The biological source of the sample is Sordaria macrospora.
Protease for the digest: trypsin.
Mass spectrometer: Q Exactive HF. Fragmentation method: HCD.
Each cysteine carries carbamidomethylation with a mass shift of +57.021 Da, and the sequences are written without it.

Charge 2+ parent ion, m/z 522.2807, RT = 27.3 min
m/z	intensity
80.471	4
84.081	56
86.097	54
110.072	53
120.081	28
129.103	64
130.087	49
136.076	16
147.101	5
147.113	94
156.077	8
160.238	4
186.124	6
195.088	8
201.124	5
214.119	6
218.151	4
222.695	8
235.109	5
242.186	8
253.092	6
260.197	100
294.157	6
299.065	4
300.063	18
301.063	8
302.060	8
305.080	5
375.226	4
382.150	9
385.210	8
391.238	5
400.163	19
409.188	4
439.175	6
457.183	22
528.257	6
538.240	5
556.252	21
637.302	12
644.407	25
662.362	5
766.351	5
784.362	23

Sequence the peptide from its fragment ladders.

Neutral precursor mass: 1042.547 Da, from m/z 522.2807 at charge 2+.

y series, read from the C-terminus, beginning at water plus a proton (19.018):
y1 147.113: +128.095 = K
y2 260.197: +113.084 = L/I
y3 375.226: +115.029 = D
y? 644.407: +269.181 = a gap that could be L/I + R
The gap from the last y ion to the whole peptide (MH+) is 399.15, which corresponds to a gap, not read here

b ions in order from the N-terminus, measured from a proton (1.007):
b? 400.163: +399.156 = a gap, not read here
b? 457.183: +57.020 = G
b? 556.252: +99.069 = V
b? 784.362: +228.110 = a gap that could be D + L/I, or E + V, or M + P
The whole peptide (MH+ - H2O) lies 241.18 above the last b ion, matching a gap that could be K + L/I

The complement of y 375.226 lies 113.08 from b 556.252: L/I

From these steps alone: [gap 399.156]GVLDLK. Leu and Ile weigh the same, so both are written L.

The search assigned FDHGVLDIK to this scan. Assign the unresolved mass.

The gap of 399.156 is FDH, calculated 399.154.
Peptide mass: 1042.545 Da (calculated).

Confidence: very strong, 99%
What each peak is: immonium K-NH3 84.08, immonium L/I 86.10, immonium H 110.07, immonium F 120.08, y1-H2O 129.10, y1-NH3 130.09, y1 147.11, int HG 195.09, a2 235.11, y2-H2O 242.19, int DH 253.09, y2 260.20, int HGV 294.16, y3 375.23, b3-H2O 382.15, int GVLD 385.21, y7^2 391.24, b3 400.16, b4-H2O 439.18, b4 457.18, a5 528.26, b5-H2O 538.24, b5 556.25, y6 644.41, b7-H2O 766.35, b7 784.36